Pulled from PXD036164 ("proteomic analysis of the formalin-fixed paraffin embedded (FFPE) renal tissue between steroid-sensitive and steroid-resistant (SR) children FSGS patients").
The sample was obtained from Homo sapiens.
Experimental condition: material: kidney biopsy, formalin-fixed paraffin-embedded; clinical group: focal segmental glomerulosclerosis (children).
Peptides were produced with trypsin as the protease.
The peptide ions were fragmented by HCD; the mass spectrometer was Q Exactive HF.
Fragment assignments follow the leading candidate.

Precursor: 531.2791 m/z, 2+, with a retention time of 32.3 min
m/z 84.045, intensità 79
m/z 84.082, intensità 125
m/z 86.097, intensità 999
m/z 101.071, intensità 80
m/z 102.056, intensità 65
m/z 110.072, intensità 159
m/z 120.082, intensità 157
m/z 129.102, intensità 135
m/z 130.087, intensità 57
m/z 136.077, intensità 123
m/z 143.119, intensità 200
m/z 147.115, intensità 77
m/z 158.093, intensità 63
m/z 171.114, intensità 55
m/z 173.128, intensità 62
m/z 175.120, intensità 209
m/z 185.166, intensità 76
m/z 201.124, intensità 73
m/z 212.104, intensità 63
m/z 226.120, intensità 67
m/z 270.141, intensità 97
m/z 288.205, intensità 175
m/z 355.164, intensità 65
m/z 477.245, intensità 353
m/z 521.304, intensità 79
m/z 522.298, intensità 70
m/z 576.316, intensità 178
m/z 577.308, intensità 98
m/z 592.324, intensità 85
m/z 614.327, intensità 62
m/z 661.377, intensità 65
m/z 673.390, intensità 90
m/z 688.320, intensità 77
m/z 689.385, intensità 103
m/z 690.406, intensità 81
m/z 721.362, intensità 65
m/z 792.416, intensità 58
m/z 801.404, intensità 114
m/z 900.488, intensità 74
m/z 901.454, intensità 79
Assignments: y1 +R = 175.120, y5 = 592.324, y6 +E = 721.362, b2 +(fo)-LQ = 270.141, b6 = 688.320, y1-NH3 = 158.093, immonium E-H2O = 84.045, immonium L/I = 86.097, immonium Q = 101.071, immonium E = 102.056, immonium F = 120.082
Peptide: (fo)-LQAEAFQAR
P(correct): 60%
Also possible: LGEWVGLC(cam)K (15%)
Another sequence also explains some of the peaks.